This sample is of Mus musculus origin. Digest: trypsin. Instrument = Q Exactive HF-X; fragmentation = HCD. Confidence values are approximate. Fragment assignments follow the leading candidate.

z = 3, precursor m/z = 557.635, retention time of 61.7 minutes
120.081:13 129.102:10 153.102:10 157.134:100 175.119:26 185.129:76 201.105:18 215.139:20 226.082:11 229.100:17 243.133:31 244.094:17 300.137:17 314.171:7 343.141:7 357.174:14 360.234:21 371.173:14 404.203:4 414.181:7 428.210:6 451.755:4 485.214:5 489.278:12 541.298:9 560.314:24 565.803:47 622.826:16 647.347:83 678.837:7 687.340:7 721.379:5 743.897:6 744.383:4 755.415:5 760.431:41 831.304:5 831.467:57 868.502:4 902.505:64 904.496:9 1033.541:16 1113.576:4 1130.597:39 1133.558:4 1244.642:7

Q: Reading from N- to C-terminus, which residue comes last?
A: Residue: arginine (R).

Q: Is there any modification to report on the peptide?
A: No reportable modification.

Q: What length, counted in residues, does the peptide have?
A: It has 16 residues.

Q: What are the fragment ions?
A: {"157.13": "a2", "647.35": "y6", "185.13": "b2", "902.51": "y9", "831.47": "y8", "565.80": "y11^2+", "760.43": "y7", "1130.60": "y11", "243.13": "IE internal", "175.12": "y1", "560.31": "y5", "360.23": "y3", "215.14": "IE-CO internal", "201.11": "PM-CO internal", "229.10": "PM internal", "244.09": "EN internal", "300.14": "PMA internal", "622.83": "y12^2+", "1033.54": "y10", "371.17": "PMAA internal", "357.17": "IEN internal", "489.28": "y4", "226.08": "EN-H2O internal", "541.30": "b5", "414.18": "NPMA internal", "314.17": "AIE internal", "687.34": "y13^2+", "343.14": "NPM internal", "678.84": "y13-NH3^2+", "1244.64": "y12", "428.21": "AIEN internal", "451.76": "y9^2+", "1113.58": "y11-NH3"}

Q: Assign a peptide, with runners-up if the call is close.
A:
- LAIENPMAALSAEGKR: almost certain, 99%

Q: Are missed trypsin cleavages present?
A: 1; cleavage was missed after K15.

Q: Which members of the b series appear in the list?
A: b2 and b5.

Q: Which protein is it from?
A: Sal-like protein 4 (Sall4, Q8BX22), residues 943 to 958.

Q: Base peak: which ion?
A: The peak at m/z 157.134 is assigned to a2, which represents the first 2 residues (LA), charge 1+, minus CO.